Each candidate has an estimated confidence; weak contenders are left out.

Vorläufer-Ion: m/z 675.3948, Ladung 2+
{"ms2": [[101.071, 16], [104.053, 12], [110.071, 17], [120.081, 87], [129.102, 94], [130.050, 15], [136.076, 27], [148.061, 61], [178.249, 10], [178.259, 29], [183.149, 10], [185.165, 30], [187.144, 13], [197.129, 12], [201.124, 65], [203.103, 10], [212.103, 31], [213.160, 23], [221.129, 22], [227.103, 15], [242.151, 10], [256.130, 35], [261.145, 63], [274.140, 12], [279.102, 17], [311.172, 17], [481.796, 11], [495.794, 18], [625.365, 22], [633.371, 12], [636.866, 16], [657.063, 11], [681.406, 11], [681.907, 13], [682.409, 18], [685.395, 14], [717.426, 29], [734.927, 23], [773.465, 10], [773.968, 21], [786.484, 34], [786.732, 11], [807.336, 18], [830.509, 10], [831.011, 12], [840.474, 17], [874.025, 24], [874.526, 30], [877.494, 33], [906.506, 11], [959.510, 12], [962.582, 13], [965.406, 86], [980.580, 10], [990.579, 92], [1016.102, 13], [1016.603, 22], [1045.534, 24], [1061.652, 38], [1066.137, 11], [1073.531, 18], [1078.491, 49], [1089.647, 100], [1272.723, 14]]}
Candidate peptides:
#1 TLYRVPFLVLE (99%)
Mods: none
Chemical formula: C66H104N14O16
Calculated monoisotopic mass: 1348.7755 Da
Precursor error: -0.3 ppm
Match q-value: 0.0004
Protein match: Oligosaccharyltransferase complex subunit OSTC (OSTC, Q9NRP0)
Order not fixed by the main ion series: T1-V5, P6-F7
Labelled peaks: 120.081 is Imm-F; 130.050 is y1-H2O; 136.076 is Imm-Y; 148.061 is y1; 187.144 is a2; 197.129 is b2-H2O; 261.145 is y2; 495.794 is b8²⁺; 633.371 is b5; 717.426 is y6; 877.494 is b7; 962.582 is a8; 990.579 is b8; 1061.652 is a9; 1089.647 is b9

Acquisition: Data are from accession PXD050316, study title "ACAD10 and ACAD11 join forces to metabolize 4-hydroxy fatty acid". Material from Homo sapiens was analysed. Recorded for this sample: material: cell lysate affinity pull-down; extract: anti-HA pull-down. Peptides were generated by digestion with Glu-C. Fragment spectra were generated by HCD and measured on Orbitrap Fusion Lumos.